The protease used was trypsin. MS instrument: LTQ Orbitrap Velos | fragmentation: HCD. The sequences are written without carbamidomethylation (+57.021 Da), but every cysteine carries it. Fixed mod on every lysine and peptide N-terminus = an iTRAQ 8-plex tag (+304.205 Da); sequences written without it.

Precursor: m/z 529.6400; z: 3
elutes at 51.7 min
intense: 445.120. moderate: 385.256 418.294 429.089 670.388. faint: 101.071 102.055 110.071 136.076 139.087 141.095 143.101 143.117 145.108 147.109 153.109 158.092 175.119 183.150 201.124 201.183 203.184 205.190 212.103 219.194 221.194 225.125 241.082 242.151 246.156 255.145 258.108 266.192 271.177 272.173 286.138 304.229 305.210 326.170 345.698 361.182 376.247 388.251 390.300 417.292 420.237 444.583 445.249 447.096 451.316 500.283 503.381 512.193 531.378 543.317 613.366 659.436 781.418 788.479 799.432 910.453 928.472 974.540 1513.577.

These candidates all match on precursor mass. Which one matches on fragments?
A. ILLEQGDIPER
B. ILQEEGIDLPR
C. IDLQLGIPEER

Pick B, ILQEEGIDLPR. b and y ions with a match: 3 for A, 13 for B and 2 for C.

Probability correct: 99%
Ions assigned: 101.071 (immonium Q); 102.055 (immonium E); 158.092 (y1-NH3); 175.119 (y1); 242.151 (int LQ); 255.145 (y2-NH3); 258.108 (int QE); 272.173 (y2); 286.138 (int GID); 305.210 (intact tag); 326.170 (int DLP); 385.256 (y3); 390.300 (a1); 418.294 (b1); 500.283 (y4); 503.381 (a2); 531.378 (b2); 613.366 (y5); 659.436 (b3); 670.388 (y6); 781.418 (y7-H2O); 788.479 (b4); 799.432 (y7); 910.453 (y8-H2O); 928.472 (y8); 974.540 (b6)